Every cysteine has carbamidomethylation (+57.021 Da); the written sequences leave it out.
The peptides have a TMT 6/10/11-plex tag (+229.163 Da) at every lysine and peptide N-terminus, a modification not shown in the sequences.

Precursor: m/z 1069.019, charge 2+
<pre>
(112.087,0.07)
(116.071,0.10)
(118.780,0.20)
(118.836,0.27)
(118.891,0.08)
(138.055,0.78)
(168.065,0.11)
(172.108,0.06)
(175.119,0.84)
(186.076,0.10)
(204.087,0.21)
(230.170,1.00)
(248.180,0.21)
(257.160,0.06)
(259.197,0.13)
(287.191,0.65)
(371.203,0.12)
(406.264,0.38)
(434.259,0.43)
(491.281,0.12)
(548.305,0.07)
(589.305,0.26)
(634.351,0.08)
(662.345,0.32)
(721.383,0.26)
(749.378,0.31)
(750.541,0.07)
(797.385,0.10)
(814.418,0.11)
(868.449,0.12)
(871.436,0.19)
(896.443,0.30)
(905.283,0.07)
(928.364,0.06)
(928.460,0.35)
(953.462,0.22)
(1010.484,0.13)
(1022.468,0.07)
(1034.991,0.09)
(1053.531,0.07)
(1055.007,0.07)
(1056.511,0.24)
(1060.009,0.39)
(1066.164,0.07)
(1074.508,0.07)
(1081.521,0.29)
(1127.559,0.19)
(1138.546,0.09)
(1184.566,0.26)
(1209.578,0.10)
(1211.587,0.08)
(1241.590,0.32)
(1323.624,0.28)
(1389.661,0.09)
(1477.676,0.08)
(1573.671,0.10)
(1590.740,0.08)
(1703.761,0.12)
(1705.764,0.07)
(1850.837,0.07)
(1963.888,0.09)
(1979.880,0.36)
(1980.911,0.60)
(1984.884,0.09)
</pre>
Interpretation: GFGGNSFGGAGAGGPGAGGSNVR (almost certain, 99%)
Mods: only the fixed ones
Molecular formula: C87[13C]4H138N29[15N]O30
Monoisotopic mass: 2136.0300 Da
Explained intensity: 68%
Bond coverage: 17 of 22
From protein: Heterogeneous nuclear ribonucleoprotein M (HNRNPM, I3J012)
Residues: 577-599
Organism: Oreochromis niloticus
Residues the ladder does not order: P15-G16, G18-V22
Fragment annotation: imm. R-NH3 = 112.087; y1 = 175.119; intact tag = 230.170; y2-NH3 = 257.160; a1 = 259.197; b1 = 287.191; y3-NH3 = 371.203; a2 = 406.264; b2 = 434.259; b3 = 491.281; b4 = 548.305; y6 = 589.305; a5 = 634.351; b5 = 662.345; a6 = 721.383; b6 = 749.378; y9-NH3 = 797.385; y9 = 814.418; a7 = 868.449; y10 = 871.436; b7 = 896.443; y11 = 928.460; b8 = 953.462; b9 = 1010.484; a10 = 1053.531; y13 = 1056.511; p-H2O++ = 1060.009; b10 = 1081.521; y14 = 1127.559; b11 = 1138.546; y15 = 1184.566; b12 = 1209.578; y16 = 1241.590; b14 = 1323.624; b16 = 1477.676; y21 = 1703.761; y22 = 1850.837

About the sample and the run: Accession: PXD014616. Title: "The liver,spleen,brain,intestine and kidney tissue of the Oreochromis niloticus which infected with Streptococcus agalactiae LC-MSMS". Species of origin: Oreochromis niloticus niloticus. Conditions of this sample: fraction: 10. The protease used was trypsin. Instrument: Q Exactive, HCD.